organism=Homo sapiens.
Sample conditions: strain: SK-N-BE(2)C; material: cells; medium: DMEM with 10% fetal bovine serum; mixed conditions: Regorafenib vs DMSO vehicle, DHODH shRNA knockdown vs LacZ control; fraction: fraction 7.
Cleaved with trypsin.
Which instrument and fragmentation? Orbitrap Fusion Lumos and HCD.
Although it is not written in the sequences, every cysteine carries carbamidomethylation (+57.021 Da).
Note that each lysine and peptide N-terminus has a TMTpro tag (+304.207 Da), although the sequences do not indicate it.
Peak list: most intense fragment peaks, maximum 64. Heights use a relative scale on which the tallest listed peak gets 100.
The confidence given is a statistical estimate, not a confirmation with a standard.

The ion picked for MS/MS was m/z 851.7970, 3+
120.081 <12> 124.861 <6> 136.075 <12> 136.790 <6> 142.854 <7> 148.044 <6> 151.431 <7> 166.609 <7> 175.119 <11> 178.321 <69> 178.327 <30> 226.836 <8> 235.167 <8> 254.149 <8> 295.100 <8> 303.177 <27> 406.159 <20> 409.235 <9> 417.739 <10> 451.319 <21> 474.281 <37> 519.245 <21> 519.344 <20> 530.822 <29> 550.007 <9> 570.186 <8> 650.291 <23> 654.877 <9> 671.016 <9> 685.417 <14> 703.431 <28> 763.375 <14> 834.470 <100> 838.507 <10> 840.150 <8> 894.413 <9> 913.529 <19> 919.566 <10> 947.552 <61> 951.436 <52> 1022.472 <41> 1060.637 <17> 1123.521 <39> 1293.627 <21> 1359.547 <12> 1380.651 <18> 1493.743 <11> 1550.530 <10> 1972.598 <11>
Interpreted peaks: y1 +R (175.12); y3 +AG (303.18); y6 +MTD (650.29); y7 +L (763.38); y8 +M (894.41); y9 +G (951.44); y10 +A (1022.47); y11 +T (1123.52); y13 +GL (1293.63); y14 +S (1380.65); y15 +L (1493.74); b2 +TL (519.34); b4 +PS (703.43); b5 +M (834.47); b6 +L (947.55); b7 +I (1060.64); b4-H2O (685.42)
Best hit: TLPSMLILSGLTAGMLMTDAGR
Posterior probability: 99%
Monoisotopic mass: 2552.3701 Da | Precursor error: -0.4 ppm | Share of listed intensity explained: 53% | Protein match: 1-acyl-sn-glycerol-3-phosphate acyltransferase epsilon (AGPAT5, Q9NUQ2) | Taxon: Homo sapiens | Order taken from the database: T1-L2, P3-S4, G10-L11, M17-D19, A20-G21